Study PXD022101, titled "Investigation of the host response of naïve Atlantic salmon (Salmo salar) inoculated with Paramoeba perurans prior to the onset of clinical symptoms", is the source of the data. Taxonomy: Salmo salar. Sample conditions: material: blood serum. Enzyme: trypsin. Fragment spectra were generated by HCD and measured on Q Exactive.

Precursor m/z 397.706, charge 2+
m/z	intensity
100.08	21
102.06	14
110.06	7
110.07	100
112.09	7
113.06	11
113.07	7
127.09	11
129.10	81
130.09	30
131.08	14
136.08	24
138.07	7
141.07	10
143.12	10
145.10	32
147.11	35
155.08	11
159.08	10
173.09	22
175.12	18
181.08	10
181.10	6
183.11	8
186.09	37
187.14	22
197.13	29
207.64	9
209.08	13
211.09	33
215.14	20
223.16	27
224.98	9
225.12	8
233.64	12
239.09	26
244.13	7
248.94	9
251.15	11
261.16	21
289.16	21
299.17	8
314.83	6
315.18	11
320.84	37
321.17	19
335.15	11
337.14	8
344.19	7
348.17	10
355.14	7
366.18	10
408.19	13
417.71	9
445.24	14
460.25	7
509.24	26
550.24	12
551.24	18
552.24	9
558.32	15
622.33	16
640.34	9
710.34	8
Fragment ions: y1-H2O = 129.10; y1-NH3 = 130.09; a2 = 145.10; y1 = 147.11; b2-H2O = 155.08; b2 = 173.09; y2-NH3 = 244.13; y2 = 261.16; y3-CH4SO = 344.19; y3 = 408.19; y4-CH4SO = 445.24; y4 = 509.24; y5-CH4SO = 558.32; y5 = 622.33
Possible peptides:
  ATLTM(ox)NK 99%
Modifications: oxidation on M5; Chemical formula: C32H59N9O12S; Bond coverage: 5 of 6; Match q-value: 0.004; Residues the ladder does not order: A1-T2